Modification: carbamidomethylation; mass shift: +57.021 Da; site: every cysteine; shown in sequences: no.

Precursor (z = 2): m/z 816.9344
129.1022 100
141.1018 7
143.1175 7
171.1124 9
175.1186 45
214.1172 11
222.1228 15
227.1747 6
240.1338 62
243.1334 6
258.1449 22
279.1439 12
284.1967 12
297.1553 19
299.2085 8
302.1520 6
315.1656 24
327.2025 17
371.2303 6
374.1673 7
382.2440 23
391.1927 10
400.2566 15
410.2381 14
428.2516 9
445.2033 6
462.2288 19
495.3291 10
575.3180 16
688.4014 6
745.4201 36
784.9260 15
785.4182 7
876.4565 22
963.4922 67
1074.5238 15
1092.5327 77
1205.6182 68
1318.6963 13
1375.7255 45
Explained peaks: y_1 (175.1186), y_3 (391.1927), y_4 (462.2288), y_5 (575.3180), y_6 (688.4014), y_7 (745.4201), y_8 (876.4565), y_9 (963.4922), y_10 (1092.5327), y_11 (1205.6182), y_12 (1318.6963), y_13 (1375.7255), b_2 (258.1449), b_3 (315.1656), b_4 (428.2516), y_3-NH3 (374.1673), y_4-NH3 (445.2033), y_10-H2O (1074.5238), b_2-H2O (240.1338), b_3-H2O (297.1553), b_4-H2O (410.2381), a_4 (400.2566), int(GL-CO) (143.1175), int(GL) (171.1124), int(LL) (227.1747), int(LE) (243.1334), int(GLL) (284.1967), int(KGL) (299.2085), int(MGL) (302.1520)
Matches: {"EKGLLESMGLLASER": 0.99}
Calculated mass: 1631.8553 Da

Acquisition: Sample conditions: run type: standard. Precursor fragmentation: HCD. The sample consists of synthetic peptides.